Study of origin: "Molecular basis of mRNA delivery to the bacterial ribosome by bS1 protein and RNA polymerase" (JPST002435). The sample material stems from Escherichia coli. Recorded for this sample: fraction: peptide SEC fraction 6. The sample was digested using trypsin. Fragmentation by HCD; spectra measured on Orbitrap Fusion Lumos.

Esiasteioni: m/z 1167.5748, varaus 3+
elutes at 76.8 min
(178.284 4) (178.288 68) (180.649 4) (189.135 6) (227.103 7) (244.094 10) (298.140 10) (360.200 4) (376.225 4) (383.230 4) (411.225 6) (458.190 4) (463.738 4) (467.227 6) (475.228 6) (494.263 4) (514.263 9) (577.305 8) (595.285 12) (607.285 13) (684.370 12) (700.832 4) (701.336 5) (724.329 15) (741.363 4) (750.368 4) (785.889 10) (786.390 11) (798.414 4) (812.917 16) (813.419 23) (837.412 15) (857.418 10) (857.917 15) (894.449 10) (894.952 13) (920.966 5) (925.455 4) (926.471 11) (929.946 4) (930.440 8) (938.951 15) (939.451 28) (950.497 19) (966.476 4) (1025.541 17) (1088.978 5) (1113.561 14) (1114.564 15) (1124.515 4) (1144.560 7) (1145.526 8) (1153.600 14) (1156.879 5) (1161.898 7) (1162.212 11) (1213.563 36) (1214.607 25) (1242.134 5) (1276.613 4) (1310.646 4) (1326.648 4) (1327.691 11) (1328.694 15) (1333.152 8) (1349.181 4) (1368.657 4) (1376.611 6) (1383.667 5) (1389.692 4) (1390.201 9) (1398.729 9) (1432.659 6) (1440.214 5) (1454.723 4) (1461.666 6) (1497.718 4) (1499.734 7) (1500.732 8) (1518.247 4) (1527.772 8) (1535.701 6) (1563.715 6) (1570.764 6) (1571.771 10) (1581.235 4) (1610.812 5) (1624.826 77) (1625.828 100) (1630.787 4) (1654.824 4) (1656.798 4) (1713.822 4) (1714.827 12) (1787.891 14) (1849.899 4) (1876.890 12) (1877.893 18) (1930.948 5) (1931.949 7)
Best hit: RIEDGINQVQC(cam)SVAE(me)YPEAITYLLEQYDR(me)
Confidence: 65%
Runners-up: RIEDGINQVQC(cam)SVAE(me)YPEAITYLLEQYD(me)R (20%)
From protein: RNA polymerase sigma factor RpoD (rpoD, P00579)
Protein positions: 122-150
Species: Escherichia coli
Measured neutral mass: 3499.703 Da
Fragment matches for the first candidate: 1625.828 y13 13C, 1624.826 y13, 939.451 b16^2+ 13C, 1214.607 y9, 813.419 y13^2+ 13C, 950.497 y7, 1877.893 b16 13C, 1025.541 b9, 812.917 y13^2+, 837.412 y6, 1114.564 y8 13C, 724.329 y5, 1328.694 y10 13C, 857.917 b15^2+ 13C, 938.951 b16^2+, 1787.891 y14, 1113.561 y8, 1153.600 b10, 894.952 y14^2+ 13C, 684.370 b6, 595.285 y4, 1876.890 b16, 926.471 b8, 786.390 b14^2+ 13C, 1327.691 y10, 894.449 y14^2+, 785.889 b14^2+, 857.418 b15^2+, 298.140 internal-PEA, 1571.771 b14 13C, 1398.729 y11, 514.263 b4, 930.440 b16-NH3^2+, 1500.732 b13 13C, 1527.772 y12, 577.305 b10^2+, 1931.949 y15 13C, 1161.898 precursor-NH3^3+, 1499.734 b13, 227.103 internal-PE, 1570.764 b14, 411.225 internal-PEAI, 467.227 y3, 189.135 y1, 1930.948 y15, 701.336 b12^2+ 13C, 1713.822 b15, 700.832 b12^2+, 741.363 b13-H2O^2+, 798.414 b7, 750.368 b13^2+, 1656.798 b28^2+, 929.946 b16-H2O^2+, 463.738 b8^2+